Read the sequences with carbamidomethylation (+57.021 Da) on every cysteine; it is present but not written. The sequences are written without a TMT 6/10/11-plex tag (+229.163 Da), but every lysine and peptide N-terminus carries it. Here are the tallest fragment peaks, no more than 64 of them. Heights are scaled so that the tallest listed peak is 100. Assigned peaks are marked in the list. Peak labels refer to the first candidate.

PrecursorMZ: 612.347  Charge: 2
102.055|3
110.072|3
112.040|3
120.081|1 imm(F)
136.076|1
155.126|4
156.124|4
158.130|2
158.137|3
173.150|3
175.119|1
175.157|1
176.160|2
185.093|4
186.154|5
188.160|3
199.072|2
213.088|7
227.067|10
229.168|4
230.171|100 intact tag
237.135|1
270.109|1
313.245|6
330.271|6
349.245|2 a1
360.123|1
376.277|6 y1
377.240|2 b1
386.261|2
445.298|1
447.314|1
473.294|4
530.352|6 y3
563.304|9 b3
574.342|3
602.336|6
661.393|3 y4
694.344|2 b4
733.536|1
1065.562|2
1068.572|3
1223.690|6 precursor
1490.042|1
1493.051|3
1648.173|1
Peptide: FADMPGK
Certainty: strong
PTMs: only the fixed ones
Backbone bonds with an ion: 4 of 6
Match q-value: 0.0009
Taxon: Homo sapiens
Stretches of unproven order: A2-D3, P5-G6

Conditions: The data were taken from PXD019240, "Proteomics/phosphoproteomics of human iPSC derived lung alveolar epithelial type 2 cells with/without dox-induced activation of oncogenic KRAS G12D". Sample source (organism): Homo sapiens. The digestion used trypsin. Instrument for these spectra: Q Exactive HF-X. The peak lists were processed by MaxQuant, which moves fragments of known charge to their 1+ m/z.